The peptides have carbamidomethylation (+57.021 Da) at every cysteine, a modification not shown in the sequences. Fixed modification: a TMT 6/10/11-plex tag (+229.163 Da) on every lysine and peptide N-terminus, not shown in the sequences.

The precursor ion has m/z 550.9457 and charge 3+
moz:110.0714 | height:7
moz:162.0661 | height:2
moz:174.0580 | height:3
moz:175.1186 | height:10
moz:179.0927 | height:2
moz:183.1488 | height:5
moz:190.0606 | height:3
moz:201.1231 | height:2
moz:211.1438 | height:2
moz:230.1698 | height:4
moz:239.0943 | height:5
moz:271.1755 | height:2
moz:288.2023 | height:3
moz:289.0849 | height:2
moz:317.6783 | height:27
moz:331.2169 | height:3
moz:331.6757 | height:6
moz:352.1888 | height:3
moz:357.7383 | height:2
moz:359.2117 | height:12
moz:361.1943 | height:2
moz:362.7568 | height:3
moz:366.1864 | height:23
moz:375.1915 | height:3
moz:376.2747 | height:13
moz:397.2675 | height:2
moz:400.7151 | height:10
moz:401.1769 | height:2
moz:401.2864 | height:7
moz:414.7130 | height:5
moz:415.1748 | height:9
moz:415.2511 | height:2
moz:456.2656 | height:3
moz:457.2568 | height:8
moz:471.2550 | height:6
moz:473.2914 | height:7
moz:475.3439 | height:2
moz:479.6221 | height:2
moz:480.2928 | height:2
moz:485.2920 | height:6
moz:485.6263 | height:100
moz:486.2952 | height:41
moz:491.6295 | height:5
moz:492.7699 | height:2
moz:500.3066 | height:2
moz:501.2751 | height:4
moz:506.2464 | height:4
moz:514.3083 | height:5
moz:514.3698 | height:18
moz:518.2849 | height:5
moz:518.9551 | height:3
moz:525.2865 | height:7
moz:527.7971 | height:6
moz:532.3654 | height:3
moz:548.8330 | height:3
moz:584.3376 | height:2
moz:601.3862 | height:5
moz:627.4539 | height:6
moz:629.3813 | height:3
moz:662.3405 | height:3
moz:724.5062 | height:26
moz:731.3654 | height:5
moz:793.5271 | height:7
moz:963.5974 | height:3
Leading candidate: EPS(ph)HS(ph)PILILR
Probability correct: 99%
Modified residues: phosphorylation on S3 and phosphorylation on S5 | Formula: C65[13C]4H118N17[15N]O24P2 | Precursor error: +0.4 ppm | Matched intensity: 28% | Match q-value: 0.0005 | Observed mass: 1649.815 Da
Interpreted peaks: 110.0714 = immonium H | 175.1186 = y1 | 230.1698 = whole tag | 271.1755 = y2-NH3 | 288.2023 = y2 | 331.2169 = a1 | 331.6757 = b4-H3PO4++ | 359.2117 = b1 | 362.7568 = y6++ | 397.2675 = y7-H3PO4++ | 401.2864 = y3 | 415.1748 = b5-H3PO4++ | 456.2656 = b2 | 514.3698 = y4 | 518.2849 = parent-H3PO4+++ | 525.2865 = b3-H3PO4 | 627.4539 = y5 | 662.3405 = b4-H3PO4 | 724.5062 = y6 | 793.5271 = y7-H3PO4

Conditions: The sample comes from Danio rerio. Sample conditions: material: liver; extract: IMAC phosphopeptide enrichment; tmt mix: wild type and elovl6 knockout livers. Digested with trypsin. Recorded with HCD fragmentation (instrument: Q Exactive Plus).